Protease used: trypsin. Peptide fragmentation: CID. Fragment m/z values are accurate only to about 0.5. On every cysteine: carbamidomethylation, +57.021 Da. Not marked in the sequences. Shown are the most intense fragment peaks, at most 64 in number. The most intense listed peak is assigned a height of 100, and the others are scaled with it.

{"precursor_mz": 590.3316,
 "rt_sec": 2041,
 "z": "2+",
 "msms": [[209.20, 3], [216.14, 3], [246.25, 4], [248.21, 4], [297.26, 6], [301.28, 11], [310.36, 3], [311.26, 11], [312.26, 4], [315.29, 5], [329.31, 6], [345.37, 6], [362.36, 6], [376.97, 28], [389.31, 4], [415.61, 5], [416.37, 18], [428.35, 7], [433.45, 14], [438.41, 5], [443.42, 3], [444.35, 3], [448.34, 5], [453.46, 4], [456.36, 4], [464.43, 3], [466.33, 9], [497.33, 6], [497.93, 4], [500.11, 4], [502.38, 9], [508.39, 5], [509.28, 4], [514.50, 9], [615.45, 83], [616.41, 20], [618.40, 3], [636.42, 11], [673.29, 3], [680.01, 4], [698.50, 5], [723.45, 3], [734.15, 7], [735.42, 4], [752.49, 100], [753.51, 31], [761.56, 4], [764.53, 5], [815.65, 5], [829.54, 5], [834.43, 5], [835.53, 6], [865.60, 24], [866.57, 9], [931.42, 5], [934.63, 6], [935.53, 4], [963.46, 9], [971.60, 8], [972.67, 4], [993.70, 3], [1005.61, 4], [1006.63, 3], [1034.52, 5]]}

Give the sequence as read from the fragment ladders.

Precursor m/z 590.3316 at 2+ works out to 1178.649 Da neutral mass.

y series, read from the C-terminus, starting from water plus a proton (19.018):
y2 246.25: +227.23 = a mass that would fit A + R, or K/Q + V, or L/I + N
y3 345.37: +99.12 = V
y4 416.37: +71.00 = A
y6 615.45: +199.08 = a mass that would fit A + K/Q
y7 752.49: +137.04 = H
y8 865.60: +113.11 = L/I
y9 993.70: +128.10 = K/Q
The whole peptide (MH+) lies 185.96 above the last y ion, matching a mass that would fit W, or A + D, or E + G, or S + V

The b ions, taken from the N-terminus, build up from a proton (1.007):
b ion 315.29: +314.28 = a mass that would fit K/Q + W
b ion 428.35: +113.06 = L/I
b ion 636.42: +208.07 = a mass that would fit A + H
b ion 764.53: +128.11 = K/Q
b ion 835.53: +71.00 = A
b ion 934.63: +99.10 = V
b ion 1005.61: +70.98 = A
Between the last b ion and the whole peptide (MH+ - H2O): 156.04 = R

Across the two ladders, b 636.42 to the complement of y 615.45: 71.21 = A

The steps fix {185.96}(K/Q)LHA(K/Q)AVAR, where a mass stands for residues that they leave open. I and L are not distinguished.

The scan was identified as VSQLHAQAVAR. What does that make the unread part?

Gap 185.96 -> VS (186.100)
Peptide mass: 1178.652 Da (calculated).

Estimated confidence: 99%
Peak annotations:
ion	m/z
y7	752.49
y6	615.45
y7 iso1	753.51
y7++	376.97
y8	865.60
y6 iso1	616.41
y4	416.37
y8++	433.45
b6	636.42
y8 iso1	866.57
b4	428.35
b3-H2O	297.26
y9++	497.33
b9	934.63
b8	835.53
y3	345.37
b3	315.29
b7	764.53
y2	246.25
y7-NH3	735.42
b9 iso1	935.53
b10	1005.61
y9	993.70
b6-H2O	618.40